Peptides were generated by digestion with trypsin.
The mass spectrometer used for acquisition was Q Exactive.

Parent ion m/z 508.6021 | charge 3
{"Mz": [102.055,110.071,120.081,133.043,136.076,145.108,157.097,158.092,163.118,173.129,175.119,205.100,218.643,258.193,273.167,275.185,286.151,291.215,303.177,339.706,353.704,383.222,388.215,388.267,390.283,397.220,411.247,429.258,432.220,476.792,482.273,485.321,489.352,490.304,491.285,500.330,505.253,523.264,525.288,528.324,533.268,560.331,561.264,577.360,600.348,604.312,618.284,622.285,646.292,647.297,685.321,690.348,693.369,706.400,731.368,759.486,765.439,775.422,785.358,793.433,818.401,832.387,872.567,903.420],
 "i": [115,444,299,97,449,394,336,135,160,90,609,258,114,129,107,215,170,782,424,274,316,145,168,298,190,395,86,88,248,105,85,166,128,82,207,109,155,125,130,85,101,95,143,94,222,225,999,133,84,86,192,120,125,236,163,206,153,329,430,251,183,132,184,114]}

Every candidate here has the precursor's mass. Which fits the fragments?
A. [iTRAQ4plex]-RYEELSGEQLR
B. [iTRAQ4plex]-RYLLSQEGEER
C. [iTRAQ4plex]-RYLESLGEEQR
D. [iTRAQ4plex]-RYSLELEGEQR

[iTRAQ4plex]-RYLESLGEEQR, choice C.

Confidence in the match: 0.99
Fragment assignments: 618.284 y5, 175.119 y1, 136.076 imm. Y, 303.177 y2, 397.220 b5^2, 145.108 whole tag, 775.422 b5-H2O, 353.704 b4^2, 793.433 b5, 432.220 y3, 706.400 b4, 818.401 y7, 286.151 y2-NH3, 388.215 b5-H2O^2, 731.368 y6, 765.439 a5, 561.264 y4, 158.092 y1-NH3, 102.055 imm. E, 560.331 b3-NH3, 577.360 b3, 482.273 b7^2